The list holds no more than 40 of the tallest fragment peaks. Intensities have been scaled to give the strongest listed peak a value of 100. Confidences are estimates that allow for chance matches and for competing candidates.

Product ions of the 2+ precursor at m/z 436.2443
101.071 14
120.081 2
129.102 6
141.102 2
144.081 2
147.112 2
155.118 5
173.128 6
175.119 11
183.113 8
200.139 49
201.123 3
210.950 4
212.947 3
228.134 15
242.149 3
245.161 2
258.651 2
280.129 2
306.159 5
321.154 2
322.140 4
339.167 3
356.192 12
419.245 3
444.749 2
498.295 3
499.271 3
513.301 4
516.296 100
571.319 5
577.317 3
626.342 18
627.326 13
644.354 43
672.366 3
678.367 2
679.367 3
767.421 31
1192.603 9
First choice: NLQPLMR
Chance of being right: 0.99
Lower-ranked matches: -
Mods: none; Formula: C37H66N12O10S; Precursor mass error: -0.6 ppm; From protein: E3 ubiquitin-protein ligase RBBP6 (RBBP6, Q7Z6E9); Taxon: Homo sapiens; Stretches of unproven order: N1-L2
Assigned peaks:
101.071 14 Imm-Q
120.081 2 ?
129.102 6 ?
141.102 2 ?
144.081 2 ?
147.112 2 ?
155.118 5 ?
173.128 6 ?
175.119 11 y1
183.113 8 ?
200.139 49 a2
201.123 3 ?
210.950 4 ?
212.947 3 ?
228.134 15 b2
242.149 3 int. LQ
245.161 2 ?
258.651 2 y4++
280.129 2 ?
306.159 5 y2
321.154 2 ?
322.140 4 ?
339.167 3 b3-NH3
356.192 12 b3
419.245 3 y3
444.749 2 ?
498.295 3 ?
499.271 3 y4-NH3
513.301 4 ?
516.296 100 y4
571.319 5 ?
577.317 3 ?
626.342 18 ?
627.326 13 y5-NH3
644.354 43 y5
672.366 3 ?
678.367 2 ?
679.367 3 ?
767.421 31 ?
1192.603 9 ?

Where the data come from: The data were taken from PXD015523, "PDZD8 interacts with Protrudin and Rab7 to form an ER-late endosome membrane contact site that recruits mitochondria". Taxonomy: Homo sapiens. The sample: strain: HCT116; material: cells; treatment: DSP crosslinking; extract: immunoprecipitation, on-bead tryptic digest. Proteolytic enzyme: trypsin. Instrument: Q Exactive Plus. The peak lists were processed by MaxQuant, which moves fragments of known charge to their 1+ m/z.